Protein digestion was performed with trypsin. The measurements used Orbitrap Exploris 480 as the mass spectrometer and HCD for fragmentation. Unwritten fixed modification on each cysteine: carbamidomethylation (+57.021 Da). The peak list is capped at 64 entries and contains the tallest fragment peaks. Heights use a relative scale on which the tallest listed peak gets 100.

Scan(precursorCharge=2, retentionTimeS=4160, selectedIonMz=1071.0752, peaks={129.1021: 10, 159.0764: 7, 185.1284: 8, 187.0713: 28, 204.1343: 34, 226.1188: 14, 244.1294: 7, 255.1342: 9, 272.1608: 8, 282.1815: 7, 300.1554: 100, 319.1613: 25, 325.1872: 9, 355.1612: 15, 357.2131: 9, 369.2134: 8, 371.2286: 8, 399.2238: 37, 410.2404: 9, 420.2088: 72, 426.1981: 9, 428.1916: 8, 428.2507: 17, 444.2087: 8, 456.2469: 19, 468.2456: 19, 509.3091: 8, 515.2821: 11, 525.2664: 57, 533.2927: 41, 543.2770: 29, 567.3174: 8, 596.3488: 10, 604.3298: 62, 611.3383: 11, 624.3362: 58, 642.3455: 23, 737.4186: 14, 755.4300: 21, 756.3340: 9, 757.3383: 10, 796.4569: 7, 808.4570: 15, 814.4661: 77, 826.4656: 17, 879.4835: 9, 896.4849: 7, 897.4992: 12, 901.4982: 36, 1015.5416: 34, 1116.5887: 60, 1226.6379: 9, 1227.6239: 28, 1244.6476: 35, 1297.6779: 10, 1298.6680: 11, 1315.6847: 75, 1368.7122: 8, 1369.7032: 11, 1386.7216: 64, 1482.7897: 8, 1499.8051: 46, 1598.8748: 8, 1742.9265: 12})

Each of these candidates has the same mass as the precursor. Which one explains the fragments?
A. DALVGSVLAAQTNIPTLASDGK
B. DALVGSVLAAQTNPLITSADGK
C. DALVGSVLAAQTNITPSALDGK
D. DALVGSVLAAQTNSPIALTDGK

Option D. Matched b and y fragment ions: 20 for A, 20 for B, 20 for C and 24 for D.

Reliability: very high, 99%
What each peak is:
- 204.1343: y2
- 319.1613: y3
- 420.2088: y4
- 533.2927: y5
- 604.3298: y6
- 814.4661: y8
- 901.4982: y9
- 1015.5416: y10
- 1116.5887: y11
- 1244.6476: y12
- 1315.6847: y13
- 1386.7216: y14
- 1499.8051: y15
- 1598.8748: y16
- 1742.9265: y18
- 187.0713: b2
- 300.1554: b3
- 399.2238: b4
- 456.2469: b5
- 543.2770: b6
- 642.3455: b7
- 755.4300: b8
- 826.4656: b9
- 897.4992: b10
- 129.1021: y1-H2O
- 515.2821: y5-H2O
- 796.4569: y8-H2O
- 1226.6379: y12-H2O
- 1227.6239: y12-NH3
- 1297.6779: y13-H2O
- 1298.6680: y13-NH3
- 1368.7122: y14-H2O
- 1369.7032: y14-NH3
- 1482.7897: y15-NH3
- 525.2664: b6-H2O
- 624.3362: b7-H2O
- 737.4186: b8-H2O
- 808.4570: b9-H2O
- 159.0764: a2
- 272.1608: a3
- 371.2286: a4
- 428.2507: a5
- 185.1284: internal AL
- 226.1188: internal VGS-H2O
- 244.1294: internal VGS
- 282.1815: internal PIA
- 357.2131: internal LVGS
- 369.2134: internal SPIA
- 611.3383: internal PIALTD